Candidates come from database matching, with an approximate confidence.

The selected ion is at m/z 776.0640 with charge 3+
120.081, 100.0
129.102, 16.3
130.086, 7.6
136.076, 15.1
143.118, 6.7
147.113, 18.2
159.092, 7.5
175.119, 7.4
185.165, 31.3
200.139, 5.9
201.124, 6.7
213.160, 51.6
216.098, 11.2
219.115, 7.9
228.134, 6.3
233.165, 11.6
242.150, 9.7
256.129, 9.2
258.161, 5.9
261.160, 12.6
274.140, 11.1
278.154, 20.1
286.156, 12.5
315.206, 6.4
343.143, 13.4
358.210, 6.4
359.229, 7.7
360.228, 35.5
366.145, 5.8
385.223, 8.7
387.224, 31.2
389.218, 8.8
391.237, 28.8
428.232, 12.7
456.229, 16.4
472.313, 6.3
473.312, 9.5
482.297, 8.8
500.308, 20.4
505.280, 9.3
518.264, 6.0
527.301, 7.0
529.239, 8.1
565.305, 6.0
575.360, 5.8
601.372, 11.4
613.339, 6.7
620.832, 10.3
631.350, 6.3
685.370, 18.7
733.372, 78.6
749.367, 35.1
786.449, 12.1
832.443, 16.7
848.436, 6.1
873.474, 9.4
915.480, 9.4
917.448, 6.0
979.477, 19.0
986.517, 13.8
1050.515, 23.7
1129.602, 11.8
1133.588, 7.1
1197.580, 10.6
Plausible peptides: {"VLFLQGGASQQFAM[Oxidation]VPMNLMK": "75%", "VLFLQGGASQQFAMVPM[Oxidation]NLMK": "25%"}
Positional isomers that this scan does not fully resolve.
Organism: Dehalobacter restrictus
Marked peaks under the best match: 120.081 -> immonium F | 733.372 -> y6 | 213.160 -> b2 | 360.228 -> b3 | 185.165 -> a2 | 391.237 -> y3 | 1050.515 -> y9 | 278.154 -> y2 | 979.477 -> y8 | 147.113 -> y1 | 832.443 -> y7 | 456.229 -> PMNL internal | 129.102 -> y1-H2O | 986.517 -> y9-CH4SO | 343.143 -> PMN internal | 261.160 -> LF internal | 786.449 -> b8 | 1129.602 -> b11 | 233.165 -> LF-CO internal | 601.372 -> b5 | 216.098 -> SQ internal | 1197.580 -> y10 | 242.150 -> LQ internal | 473.312 -> b4 | 915.480 -> y8-CH4SO | 505.280 -> y4 | 389.218 -> FLQ internal | 130.086 -> y1-NH3 | 1133.588 -> y10-CH4SO | 228.134 -> NL internal | 200.139 -> NL-CO internal

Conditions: The biological material was derived from Dehalobacter restrictus. The digesting enzyme was trypsin. These are HCD spectra acquired on Orbitrap Exploris 480.